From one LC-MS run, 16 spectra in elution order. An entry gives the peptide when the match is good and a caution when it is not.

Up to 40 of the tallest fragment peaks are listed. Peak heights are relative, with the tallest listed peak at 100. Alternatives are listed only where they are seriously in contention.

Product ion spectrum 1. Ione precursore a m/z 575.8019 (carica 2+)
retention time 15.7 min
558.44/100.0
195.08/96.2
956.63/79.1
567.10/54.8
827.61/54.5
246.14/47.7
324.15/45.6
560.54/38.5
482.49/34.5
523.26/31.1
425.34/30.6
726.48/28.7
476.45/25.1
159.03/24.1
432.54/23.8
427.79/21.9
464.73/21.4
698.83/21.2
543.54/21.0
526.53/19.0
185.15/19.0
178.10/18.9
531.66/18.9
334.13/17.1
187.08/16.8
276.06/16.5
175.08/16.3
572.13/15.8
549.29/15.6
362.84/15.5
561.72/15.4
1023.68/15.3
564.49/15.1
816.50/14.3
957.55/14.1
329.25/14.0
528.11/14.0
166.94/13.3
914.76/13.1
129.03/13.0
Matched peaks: [(175.08, "y1"), (195.08, "b2"), (324.15, "b3"), (329.25, "y3"), (425.34, "b4"), (482.49, "b5"), (567.10, "parent-H2O²⁺"), (726.48, "y7"), (827.61, "y8"), (956.63, "y9"), (957.55, "y9 iso1")]
Peptide: GHETGQIVGPR 99%
Chemical formula: C48H79N17O16
Precursor error: +0.2 ppm
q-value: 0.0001
Source protein: UDP-N-acetylmuramoyl-L-alanyl-D-glutamate--2,6-diaminopimelate ligase (murE, A0AAX3WGY6)
Neutral mass: 1149.589 Da

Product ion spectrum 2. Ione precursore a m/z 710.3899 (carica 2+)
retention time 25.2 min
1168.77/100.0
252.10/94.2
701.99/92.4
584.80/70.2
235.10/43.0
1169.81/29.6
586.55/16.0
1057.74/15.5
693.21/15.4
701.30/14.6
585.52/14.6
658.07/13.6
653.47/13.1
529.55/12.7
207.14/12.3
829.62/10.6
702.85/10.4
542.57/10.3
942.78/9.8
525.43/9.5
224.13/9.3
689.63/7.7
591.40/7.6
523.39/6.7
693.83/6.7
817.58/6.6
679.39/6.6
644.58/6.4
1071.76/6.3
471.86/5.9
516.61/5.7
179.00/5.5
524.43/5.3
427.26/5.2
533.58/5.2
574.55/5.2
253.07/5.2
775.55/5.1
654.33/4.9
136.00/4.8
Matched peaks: [(224.13, "a2"), (235.10, "b2-NH3"), (252.10, "b2"), (471.86, "y8²⁺"), (574.55, "b5-NH3"), (584.80, "y10²⁺"), (586.55, "y5"), (591.40, "b5"), (644.58, "y11-H2O²⁺"), (653.47, "y11²⁺"), (817.58, "b7-NH3"), (829.62, "y7"), (942.78, "y8"), (1071.76, "y9"), (1168.77, "y10"), (1169.81, "y10 iso1")]
Peptide: NHPELKDAQVIR 99%
Chemical formula: C61H102N20O19
Precursor error: +1.6 ppm
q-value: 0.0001
Neutral mass: 1418.765 Da

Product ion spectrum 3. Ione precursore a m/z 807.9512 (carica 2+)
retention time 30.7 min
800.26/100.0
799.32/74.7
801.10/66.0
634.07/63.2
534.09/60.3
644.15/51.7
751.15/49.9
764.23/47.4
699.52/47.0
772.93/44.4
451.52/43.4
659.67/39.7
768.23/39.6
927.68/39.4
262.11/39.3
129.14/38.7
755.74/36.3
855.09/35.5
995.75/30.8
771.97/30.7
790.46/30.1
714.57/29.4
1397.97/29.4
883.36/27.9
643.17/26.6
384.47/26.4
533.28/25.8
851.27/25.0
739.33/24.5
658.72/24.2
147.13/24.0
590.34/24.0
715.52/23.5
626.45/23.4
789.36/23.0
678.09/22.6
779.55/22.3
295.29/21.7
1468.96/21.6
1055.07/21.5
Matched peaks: [(129.14, "a1 or y1-H2O"), (147.13, "y1"), (295.29, "b3-H2O"), (384.47, "b4"), (626.45, "b7"), (643.17, "b13²⁺ or y13-H2O²⁺"), (699.52, "b14²⁺"), (799.32, "parent-H2O²⁺"), (927.68, "b10"), (1397.97, "b14"), (1468.96, "b15")]
Peptide: RGVAQGGSTLTQQLAK 99%
Chemical formula: C67H119N23O23
Precursor error: +1.8 ppm
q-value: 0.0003
Neutral mass: 1613.888 Da

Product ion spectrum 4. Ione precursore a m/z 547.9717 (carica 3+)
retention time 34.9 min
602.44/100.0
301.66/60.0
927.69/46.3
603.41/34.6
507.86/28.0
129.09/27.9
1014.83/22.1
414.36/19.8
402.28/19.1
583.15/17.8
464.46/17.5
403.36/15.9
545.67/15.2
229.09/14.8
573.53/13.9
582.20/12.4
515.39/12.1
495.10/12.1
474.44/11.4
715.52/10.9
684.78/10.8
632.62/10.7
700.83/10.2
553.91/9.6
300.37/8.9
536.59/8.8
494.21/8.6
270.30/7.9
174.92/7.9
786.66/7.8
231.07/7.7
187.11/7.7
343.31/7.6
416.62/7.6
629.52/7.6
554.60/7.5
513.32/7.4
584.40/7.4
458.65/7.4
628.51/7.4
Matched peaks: [(129.09, "y1-H2O"), (301.66, "y5²⁺"), (464.46, "b9²⁺"), (507.86, "y9²⁺"), (584.40, "y5-H2O"), (602.44, "y5"), (603.41, "y5 iso1"), (628.51, "b6"), (700.83, "y13²⁺"), (715.52, "y6"), (786.66, "y7"), (927.69, "b9"), (1014.83, "y9")]
Peptide: LKGETVPMAIPSDRK 90%
Chemical formula: C71H124N20O22S
Precursor error: +0.8 ppm
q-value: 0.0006
Source protein: Septum site-determining protein MinD (minD, A0A1S1P9K6)
Neutral mass: 1640.893 Da

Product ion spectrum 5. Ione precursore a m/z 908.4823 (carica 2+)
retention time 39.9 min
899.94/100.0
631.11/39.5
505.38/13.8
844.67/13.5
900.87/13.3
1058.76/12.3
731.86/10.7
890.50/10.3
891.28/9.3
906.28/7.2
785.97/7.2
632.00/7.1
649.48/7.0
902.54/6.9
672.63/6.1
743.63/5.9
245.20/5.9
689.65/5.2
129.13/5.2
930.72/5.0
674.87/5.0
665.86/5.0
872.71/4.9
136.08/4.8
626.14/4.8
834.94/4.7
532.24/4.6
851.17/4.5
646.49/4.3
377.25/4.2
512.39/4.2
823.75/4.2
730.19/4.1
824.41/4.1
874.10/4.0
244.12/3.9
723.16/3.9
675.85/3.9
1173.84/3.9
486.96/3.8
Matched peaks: [(129.13, "y1-H2O"), (505.38, "y4"), (512.39, "b5-H2O"), (672.63, "y6-NH3"), (689.65, "y6"), (730.19, "y13²⁺"), (844.67, "y15²⁺"), (899.94, "parent-H2O²⁺"), (930.72, "y8"), (1058.76, "y9"), (1173.84, "y10")]
Peptide: QTQGDLDQQIAITTRK 99%
Chemical formula: C75H130N24O28
Precursor error: +0.8 ppm
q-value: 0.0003
Source protein: Efflux RND transporter periplasmic adaptor subunit (KEC54_15855, A0AAX3WBK0)
Neutral mass: 1814.950 Da

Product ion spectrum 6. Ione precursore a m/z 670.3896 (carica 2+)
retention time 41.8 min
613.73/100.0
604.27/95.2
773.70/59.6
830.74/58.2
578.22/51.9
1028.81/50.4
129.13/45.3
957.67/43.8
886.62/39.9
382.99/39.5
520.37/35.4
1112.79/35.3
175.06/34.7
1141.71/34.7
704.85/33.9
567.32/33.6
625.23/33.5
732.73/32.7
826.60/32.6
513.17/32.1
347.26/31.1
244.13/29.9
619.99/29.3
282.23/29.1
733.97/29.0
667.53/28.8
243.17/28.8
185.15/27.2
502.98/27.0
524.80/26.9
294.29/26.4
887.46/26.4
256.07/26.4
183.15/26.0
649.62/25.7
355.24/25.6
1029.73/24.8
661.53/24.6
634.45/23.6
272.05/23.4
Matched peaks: [(175.06, "y1"), (294.29, "b3-H2O"), (347.26, "y3"), (355.24, "a4"), (567.32, "b6"), (619.99, "y12²⁺"), (661.53, "parent-H2O²⁺"), (773.70, "y7"), (886.62, "y8"), (887.46, "y8 iso1"), (957.67, "y9"), (1028.81, "y10"), (1029.73, "y10 iso1"), (1141.71, "y11")]
Peptide: TPIAALAQVKGDR 99%
Chemical formula: C58H102N18O18
Precursor error: +2.0 ppm
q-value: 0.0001
Source protein: Porphobilinogen deaminase (hemC, B7KWK1)
Neutral mass: 1338.765 Da

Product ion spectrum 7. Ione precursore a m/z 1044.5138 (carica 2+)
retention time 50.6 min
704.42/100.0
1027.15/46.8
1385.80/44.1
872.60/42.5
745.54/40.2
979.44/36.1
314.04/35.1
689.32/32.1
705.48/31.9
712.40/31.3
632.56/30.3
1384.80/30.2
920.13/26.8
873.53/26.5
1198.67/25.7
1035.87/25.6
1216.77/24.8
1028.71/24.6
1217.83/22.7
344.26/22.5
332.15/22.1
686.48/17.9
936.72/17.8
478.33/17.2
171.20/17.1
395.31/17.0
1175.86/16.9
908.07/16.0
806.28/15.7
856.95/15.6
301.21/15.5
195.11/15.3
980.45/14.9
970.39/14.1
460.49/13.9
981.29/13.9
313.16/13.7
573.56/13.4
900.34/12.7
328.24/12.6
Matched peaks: [(195.11, "b2"), (314.04, "b3-H2O"), (332.15, "b3"), (478.33, "y5"), (686.48, "y7-H2O"), (704.42, "y7"), (705.48, "y7 iso1"), (712.40, "b7"), (806.28, "b17²⁺"), (872.60, "y9"), (873.53, "y9 iso1"), (900.34, "b19²⁺"), (979.44, "b21²⁺"), (1028.71, "b11"), (1035.87, "parent-H2O²⁺"), (1198.67, "b13-H2O"), (1216.77, "b13"), (1217.83, "b13 iso1"), (1384.80, "b15")]
Peptide: HGHPIAVAMGGSTPAPETSGTL 90%
Chemical formula: C89H142N26O30S
Precursor error: +1.2 ppm
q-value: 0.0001
Source protein: 1-acyl-sn-glycerol-3-phosphate acyltransferase (BK022_10400, A0A1S1P637)
Neutral mass: 2087.013 Da

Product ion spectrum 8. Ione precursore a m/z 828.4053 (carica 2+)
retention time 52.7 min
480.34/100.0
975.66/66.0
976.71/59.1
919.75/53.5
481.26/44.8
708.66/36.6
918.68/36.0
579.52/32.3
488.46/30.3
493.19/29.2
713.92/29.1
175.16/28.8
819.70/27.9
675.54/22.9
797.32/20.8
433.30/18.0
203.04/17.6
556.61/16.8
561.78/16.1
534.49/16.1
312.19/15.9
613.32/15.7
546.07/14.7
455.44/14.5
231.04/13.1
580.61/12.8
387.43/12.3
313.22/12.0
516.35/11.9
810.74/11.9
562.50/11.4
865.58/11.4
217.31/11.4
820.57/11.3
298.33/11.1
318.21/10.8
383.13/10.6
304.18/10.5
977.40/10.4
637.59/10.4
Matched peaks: [(175.16, "y1"), (203.04, "a2"), (231.04, "b2"), (312.19, "y2"), (318.21, "b3"), (383.13, "y3"), (433.30, "b4"), (480.34, "y4"), (488.46, "y9²⁺"), (516.35, "b5-H2O"), (534.49, "b5"), (579.52, "y5"), (580.61, "y5 iso1"), (708.66, "y6"), (819.70, "parent-H2O²⁺"), (918.68, "y8"), (975.66, "y9")]
Peptide: TESDTFGPIEVPAHR 99%
Chemical formula: C72H110N20O25
Precursor error: +0.6 ppm
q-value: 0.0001
Source protein: Fumarate hydratase class II (fumC, A0AAX3W8Y6)
Neutral mass: 1654.796 Da

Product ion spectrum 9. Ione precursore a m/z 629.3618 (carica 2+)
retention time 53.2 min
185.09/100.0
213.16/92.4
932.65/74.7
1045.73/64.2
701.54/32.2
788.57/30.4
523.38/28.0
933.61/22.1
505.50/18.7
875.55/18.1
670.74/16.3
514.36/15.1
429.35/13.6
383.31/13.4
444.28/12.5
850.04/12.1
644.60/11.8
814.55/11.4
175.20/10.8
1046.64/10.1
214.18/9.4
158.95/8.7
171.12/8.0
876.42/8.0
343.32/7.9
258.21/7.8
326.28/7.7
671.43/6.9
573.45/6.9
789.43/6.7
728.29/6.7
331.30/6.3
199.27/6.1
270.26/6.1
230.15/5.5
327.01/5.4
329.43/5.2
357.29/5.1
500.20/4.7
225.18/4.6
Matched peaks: [(175.20, "y1"), (185.09, "a2"), (213.16, "b2"), (326.28, "b3"), (331.30, "y3"), (383.31, "b4"), (429.35, "y9-H2O²⁺"), (444.28, "y4"), (514.36, "y11-H2O²⁺"), (523.38, "y11²⁺"), (573.45, "y5"), (644.60, "y6"), (701.54, "y7"), (788.57, "y8"), (789.43, "y8 iso1"), (814.55, "b9"), (875.55, "y9"), (876.42, "y9 iso1"), (932.65, "y10"), (933.61, "y10 iso1"), (1045.73, "y11"), (1046.64, "y11 iso1")]
Peptide: VIIGSSGAELGVR 99%
Chemical formula: C54H96N16O18
Precursor error: +0.2 ppm
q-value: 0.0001
Neutral mass: 1256.709 Da

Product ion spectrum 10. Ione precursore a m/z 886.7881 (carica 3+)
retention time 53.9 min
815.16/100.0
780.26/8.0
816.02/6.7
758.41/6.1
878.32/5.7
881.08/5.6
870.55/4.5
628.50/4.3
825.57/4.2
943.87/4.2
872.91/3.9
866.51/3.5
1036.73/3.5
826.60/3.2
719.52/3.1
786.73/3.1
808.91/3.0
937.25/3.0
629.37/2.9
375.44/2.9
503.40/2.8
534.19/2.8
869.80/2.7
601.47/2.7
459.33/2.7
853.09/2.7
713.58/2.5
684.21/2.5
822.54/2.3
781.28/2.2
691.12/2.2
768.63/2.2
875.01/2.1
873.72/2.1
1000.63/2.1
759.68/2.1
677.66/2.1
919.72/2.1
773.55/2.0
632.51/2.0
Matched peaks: [(503.40, "y5"), (713.58, "y7"), (780.26, "y14²⁺"), (815.16, "y22³⁺"), (825.57, "b14²⁺"), (870.55, "b8")]
Peptide: TDTRDAIPTETRYEPQAPLSVAAR 90%
Chemical formula: C113H184N34O40
Precursor error: +0.6 ppm
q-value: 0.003
Neutral mass: 2657.342 Da

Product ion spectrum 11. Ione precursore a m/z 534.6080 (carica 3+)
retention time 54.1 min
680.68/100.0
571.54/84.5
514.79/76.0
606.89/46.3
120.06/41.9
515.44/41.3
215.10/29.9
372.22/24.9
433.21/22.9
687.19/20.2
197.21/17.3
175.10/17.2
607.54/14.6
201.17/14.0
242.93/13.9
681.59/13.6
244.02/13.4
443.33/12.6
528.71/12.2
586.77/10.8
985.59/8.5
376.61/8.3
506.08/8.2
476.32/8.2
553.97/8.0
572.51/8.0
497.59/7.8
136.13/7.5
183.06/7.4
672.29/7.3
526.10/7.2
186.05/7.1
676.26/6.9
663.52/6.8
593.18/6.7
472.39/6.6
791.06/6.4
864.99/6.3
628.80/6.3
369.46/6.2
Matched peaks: [(120.06, "imm F"), (136.13, "imm Y"), (175.10, "y1"), (215.10, "a2"), (242.93, "b2"), (369.46, "b6²⁺"), (372.22, "b3-H2O"), (433.21, "y7²⁺ or a4"), (443.33, "b4-H2O"), (476.32, "y3-H2O"), (506.08, "y8-H2O²⁺ or y8-NH3²⁺"), (514.79, "y8²⁺"), (526.10, "b9²⁺"), (528.71, "parent-H2O³⁺"), (571.54, "y9²⁺"), (606.89, "y10²⁺"), (680.68, "y11²⁺")]
Peptide: EIFAIYGQEGYRR 99%
Chemical formula: C73H108N20O21
Precursor error: +1.5 ppm
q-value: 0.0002
Source protein: Shikimate kinase (aroK, A0A2N9ASR7)
Neutral mass: 1600.802 Da

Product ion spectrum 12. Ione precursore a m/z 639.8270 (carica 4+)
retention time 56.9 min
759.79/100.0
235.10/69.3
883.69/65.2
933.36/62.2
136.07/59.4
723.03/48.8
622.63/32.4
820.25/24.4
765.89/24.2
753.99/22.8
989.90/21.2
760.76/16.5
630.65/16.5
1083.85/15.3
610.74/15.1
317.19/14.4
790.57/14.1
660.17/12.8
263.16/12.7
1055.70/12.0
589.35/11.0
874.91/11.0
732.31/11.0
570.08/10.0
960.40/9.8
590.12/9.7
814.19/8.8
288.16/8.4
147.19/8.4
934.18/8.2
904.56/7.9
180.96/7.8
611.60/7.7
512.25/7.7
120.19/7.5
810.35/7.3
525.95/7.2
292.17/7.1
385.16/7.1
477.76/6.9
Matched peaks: [(136.07, "imm Y"), (147.19, "y1"), (235.10, "a2"), (263.16, "b2"), (589.35, "y15³⁺"), (622.63, "y16³⁺"), (660.17, "y17³⁺"), (723.03, "y19³⁺"), (790.57, "y13²⁺"), (874.91, "y15-NH3²⁺ or y15-H2O²⁺"), (883.69, "y15²⁺"), (933.36, "y16²⁺"), (960.40, "b9-NH3"), (989.90, "y17²⁺"), (1083.85, "y19²⁺")]
Peptide: VYQGMIVGEHNRENDLEVNVLK 90%
Chemical formula: C110H178N32O36S
Precursor error: -0.5 ppm
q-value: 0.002
Source protein: Large ribosomal subunit assembly factor BipA (typA, A0A1S1P7R4)
Neutral mass: 2555.279 Da

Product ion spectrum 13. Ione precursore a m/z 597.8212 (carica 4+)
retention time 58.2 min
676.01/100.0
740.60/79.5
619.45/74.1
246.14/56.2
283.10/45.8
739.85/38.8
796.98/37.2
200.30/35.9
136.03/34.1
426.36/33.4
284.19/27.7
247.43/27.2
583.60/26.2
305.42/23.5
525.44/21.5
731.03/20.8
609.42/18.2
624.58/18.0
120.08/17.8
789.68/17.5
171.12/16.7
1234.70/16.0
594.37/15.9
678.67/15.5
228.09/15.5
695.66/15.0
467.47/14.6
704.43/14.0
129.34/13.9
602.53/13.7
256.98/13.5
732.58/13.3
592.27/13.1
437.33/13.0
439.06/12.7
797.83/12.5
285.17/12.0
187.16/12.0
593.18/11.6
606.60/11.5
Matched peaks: [(200.30, "a2"), (228.09, "b2"), (256.98, "y4²⁺"), (305.42, "y5²⁺"), (583.60, "b7"), (609.42, "y5"), (678.67, "y19³⁺"), (704.43, "y12²⁺"), (731.03, "y13-H2O²⁺"), (739.85, "y13²⁺"), (789.68, "y14²⁺"), (1234.70, "b13-H2O")]
Peptide: NLAGAGVEVVADRAVIEDPHTVR 90%
Chemical formula: C102H170N32O34
Precursor error: -0.0 ppm
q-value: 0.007
Neutral mass: 2387.256 Da

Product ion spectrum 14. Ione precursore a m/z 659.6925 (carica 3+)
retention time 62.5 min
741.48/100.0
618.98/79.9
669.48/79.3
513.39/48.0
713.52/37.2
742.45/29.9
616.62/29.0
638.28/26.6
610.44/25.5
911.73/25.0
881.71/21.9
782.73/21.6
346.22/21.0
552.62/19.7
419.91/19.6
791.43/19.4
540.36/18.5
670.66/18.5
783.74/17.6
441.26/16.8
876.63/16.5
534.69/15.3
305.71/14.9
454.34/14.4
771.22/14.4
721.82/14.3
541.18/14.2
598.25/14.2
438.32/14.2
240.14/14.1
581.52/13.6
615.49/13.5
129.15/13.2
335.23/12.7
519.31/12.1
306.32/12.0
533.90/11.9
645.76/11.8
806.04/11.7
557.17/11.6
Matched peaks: [(305.71, "b6²⁺"), (346.22, "y4"), (419.91, "b8²⁺"), (513.39, "b5"), (533.90, "b11²⁺"), (598.25, "b12²⁺"), (610.44, "b6"), (618.98, "y13²⁺"), (669.48, "y7"), (670.66, "y7 iso1"), (713.52, "a7"), (741.48, "b7"), (742.45, "b7 iso1"), (782.73, "y8"), (911.73, "y9")]
Peptide: RVGAEPMPGNGELPILAAGK 90%
Chemical formula: C86H145N25O26S
Precursor error: +2.2 ppm
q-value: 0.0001
Neutral mass: 1976.056 Da

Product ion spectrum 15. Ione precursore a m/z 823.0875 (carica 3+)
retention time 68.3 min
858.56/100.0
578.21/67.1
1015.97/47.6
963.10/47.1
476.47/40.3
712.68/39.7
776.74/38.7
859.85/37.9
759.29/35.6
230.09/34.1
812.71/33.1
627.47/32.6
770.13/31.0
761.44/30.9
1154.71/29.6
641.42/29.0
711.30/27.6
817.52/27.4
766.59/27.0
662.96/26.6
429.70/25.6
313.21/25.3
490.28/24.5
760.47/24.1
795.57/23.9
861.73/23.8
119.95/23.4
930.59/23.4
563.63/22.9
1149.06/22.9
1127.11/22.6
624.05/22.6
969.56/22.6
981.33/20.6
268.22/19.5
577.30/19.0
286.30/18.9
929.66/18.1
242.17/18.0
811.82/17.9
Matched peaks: [(286.30, "y2-H2O"), (490.28, "y4"), (578.21, "b13²⁺"), (627.47, "b14²⁺"), (641.42, "b7"), (662.96, "b15²⁺"), (761.44, "y7"), (770.13, "b17²⁺"), (817.52, "parent-H2O³⁺"), (858.56, "y8"), (929.66, "y9"), (969.56, "b11"), (1149.06, "y24²⁺"), (1154.71, "b13")]
Peptide: NGPGEGEAASVQGVALTAPTAVSVER 90%
Chemical formula: C103H171N31O39
Precursor error: +2.3 ppm
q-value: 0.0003
Source protein: Efflux RND transporter periplasmic adaptor subunit (KEC54_15855, A0AAX3WBK0)
Neutral mass: 2466.241 Da

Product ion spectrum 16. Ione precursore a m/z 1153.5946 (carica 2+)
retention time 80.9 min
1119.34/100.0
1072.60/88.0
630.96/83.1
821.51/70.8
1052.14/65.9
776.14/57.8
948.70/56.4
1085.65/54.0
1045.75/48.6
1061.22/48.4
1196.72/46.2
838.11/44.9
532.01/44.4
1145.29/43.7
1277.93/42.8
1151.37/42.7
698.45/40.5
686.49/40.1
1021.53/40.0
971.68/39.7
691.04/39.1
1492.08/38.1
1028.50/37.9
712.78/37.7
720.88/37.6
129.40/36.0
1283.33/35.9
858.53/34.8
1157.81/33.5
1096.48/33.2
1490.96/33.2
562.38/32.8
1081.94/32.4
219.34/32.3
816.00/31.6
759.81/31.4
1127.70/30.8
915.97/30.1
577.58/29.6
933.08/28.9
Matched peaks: [(219.34, "b2"), (838.11, "y17²⁺"), (948.70, "y10"), (1045.75, "y11"), (1490.96, "y15"), (1492.08, "y15 iso1")]
Peptide: AFKGLDAITAWSPGSASEALASR 60%
Neutral mass: 2305.175 Da

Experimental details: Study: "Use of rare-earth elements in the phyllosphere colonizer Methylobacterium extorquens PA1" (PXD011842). Source organism: Methylorubrum extorquens PA1. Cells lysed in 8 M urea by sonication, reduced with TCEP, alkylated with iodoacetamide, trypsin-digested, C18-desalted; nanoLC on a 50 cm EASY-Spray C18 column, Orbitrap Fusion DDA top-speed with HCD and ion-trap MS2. Experimental condition: strain: PA1; material: bacterial cells. Cleavage enzyme: trypsin. MS/MS on Orbitrap Fusion, fragmentation by HCD. Low-resolution MS/MS; allow 0.5 m/z on fragment masses.